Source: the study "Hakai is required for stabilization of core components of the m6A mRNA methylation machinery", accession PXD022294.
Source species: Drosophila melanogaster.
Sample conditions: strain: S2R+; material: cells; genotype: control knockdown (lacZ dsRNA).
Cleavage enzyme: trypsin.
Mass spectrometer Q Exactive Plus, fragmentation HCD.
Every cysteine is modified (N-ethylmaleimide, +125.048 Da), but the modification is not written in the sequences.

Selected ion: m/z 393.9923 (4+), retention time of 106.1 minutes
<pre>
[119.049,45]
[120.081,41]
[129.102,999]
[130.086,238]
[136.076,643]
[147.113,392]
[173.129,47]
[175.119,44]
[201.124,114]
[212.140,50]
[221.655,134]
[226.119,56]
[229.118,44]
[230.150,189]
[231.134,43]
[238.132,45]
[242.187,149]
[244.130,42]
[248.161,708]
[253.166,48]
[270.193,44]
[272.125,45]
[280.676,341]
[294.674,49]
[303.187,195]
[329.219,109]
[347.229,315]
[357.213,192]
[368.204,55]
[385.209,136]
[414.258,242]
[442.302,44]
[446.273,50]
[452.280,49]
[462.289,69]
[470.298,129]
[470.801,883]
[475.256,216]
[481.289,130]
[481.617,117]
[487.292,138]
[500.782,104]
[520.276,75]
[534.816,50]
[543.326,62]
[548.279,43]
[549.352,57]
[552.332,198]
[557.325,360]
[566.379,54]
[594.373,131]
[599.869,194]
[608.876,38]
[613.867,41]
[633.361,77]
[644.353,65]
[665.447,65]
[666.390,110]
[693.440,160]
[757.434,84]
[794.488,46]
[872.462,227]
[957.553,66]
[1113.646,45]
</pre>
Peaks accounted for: 129.102 (y1-H2O); 130.086 (y1-NH3); 136.076 (imm Y); 147.113 (y1); 173.129 (int VT-CO); 201.124 (int VT); 221.655 (y4-H2O^2+); 229.118 (int DL); 230.150 (y2-H2O); 231.134 (y2-NH3); 242.187 (b2); 244.130 (int KD); 248.161 (y2); 270.193 (int IR); 329.219 (a3); 347.229 (y3); 357.213 (b3); 368.204 (int RPN); 414.258 (y7^2+); 442.302 (y4-H2O); 462.289 (y8-NH3^2+); 470.298 (b4); 470.801 (y8^2+); 481.289 (int IRPN); 487.292 (y12^3+); 520.276 (int KDLY); 543.326 (y9-H2O^2+); 552.332 (y9^2+); 557.325 (b9^2+); 599.869 (y10-H2O^2+); 608.876 (y10^2+); 613.867 (b10^2+); 633.361 (b5); 666.390 (y11^2+); 1113.646 (b9)
Putative IDs:
1. LKDLYIRPNIVTK (prob. 99%)
Modifications: none | Calculated monoisotopic mass: 1571.9399 Da | Matched intensity: 73% | Bond coverage: 10 of 12 | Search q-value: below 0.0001 | Source protein: FACT complex subunit spt16 (dre4, Q8IRG6) | Location: 668-680 | Observed mass: 1571.940 Da | Order taken from the database: R7-N9